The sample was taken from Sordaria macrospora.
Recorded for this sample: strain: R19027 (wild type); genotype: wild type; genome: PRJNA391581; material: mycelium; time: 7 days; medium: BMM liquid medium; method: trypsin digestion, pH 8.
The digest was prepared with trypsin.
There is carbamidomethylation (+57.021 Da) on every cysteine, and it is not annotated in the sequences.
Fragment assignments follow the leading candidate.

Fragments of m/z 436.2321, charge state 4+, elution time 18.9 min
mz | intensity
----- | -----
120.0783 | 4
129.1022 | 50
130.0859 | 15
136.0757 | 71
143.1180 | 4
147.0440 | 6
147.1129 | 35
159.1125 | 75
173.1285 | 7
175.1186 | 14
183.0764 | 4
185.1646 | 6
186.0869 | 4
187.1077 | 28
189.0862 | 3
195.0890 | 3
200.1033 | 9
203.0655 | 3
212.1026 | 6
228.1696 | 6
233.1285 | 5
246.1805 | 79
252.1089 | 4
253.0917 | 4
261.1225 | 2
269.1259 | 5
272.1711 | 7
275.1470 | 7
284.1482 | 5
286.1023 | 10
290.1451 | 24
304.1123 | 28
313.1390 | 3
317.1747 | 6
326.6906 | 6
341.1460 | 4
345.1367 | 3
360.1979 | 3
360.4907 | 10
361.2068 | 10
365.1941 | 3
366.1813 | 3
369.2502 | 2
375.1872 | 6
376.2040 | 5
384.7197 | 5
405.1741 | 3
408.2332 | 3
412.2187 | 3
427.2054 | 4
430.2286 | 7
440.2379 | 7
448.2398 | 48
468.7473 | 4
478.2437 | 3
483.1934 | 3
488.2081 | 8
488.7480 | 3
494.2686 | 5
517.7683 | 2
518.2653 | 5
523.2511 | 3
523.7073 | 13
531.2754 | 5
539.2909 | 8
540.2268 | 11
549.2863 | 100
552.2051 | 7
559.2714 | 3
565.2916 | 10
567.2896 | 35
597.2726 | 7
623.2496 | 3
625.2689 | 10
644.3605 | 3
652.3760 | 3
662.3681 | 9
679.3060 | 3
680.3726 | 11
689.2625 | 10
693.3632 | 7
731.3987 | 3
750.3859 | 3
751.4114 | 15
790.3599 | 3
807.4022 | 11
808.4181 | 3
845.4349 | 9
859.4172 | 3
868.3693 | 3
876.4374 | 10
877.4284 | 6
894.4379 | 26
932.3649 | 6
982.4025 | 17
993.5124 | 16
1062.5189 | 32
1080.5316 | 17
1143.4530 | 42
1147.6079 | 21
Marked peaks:
  147.1129 y1
  246.1805 y2
  361.2068 y3
  448.2398 y4
  549.2863 y5
  275.1470 y5^2
  662.3681 y6
  187.1077 b2
  430.2286 b4
  567.2896 b5
  284.1482 b5^2
  680.3726 b6
  751.4114 b7
  376.2040 b7^2
  440.2379 b8^2
  468.7473 b9^2
  993.5124 b10
  1080.5316 b11
  129.1022 y1-H2O
  130.0859 y1-NH3
  228.1696 y2-H2O
  531.2754 y5-H2O
  644.3605 y6-H2O
  731.3987 y7-H2O
  845.4349 y9-H2O
  412.2187 b4-H2O
  488.7480 b10-NH3^2
  1062.5189 b11-H2O
  159.1125 a2
  539.2909 a5
  652.3760 a6
  186.0869 int QG
  189.0862 int TS
  200.1033 int AQ
  203.0655 int SD
  253.0917 int DH
  286.1023 int TSD-H2O
  304.1123 int TSD
  494.2686 int KDHI
Possible peptides: {"SVKDHIAQGGSLTSDVK": "99%"}
Calculated mass: 1740.9006 Da
Precursor mass error: -0.8 ppm
Bond coverage: 14 of 16
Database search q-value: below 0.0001
Observed mass: 1740.899 Da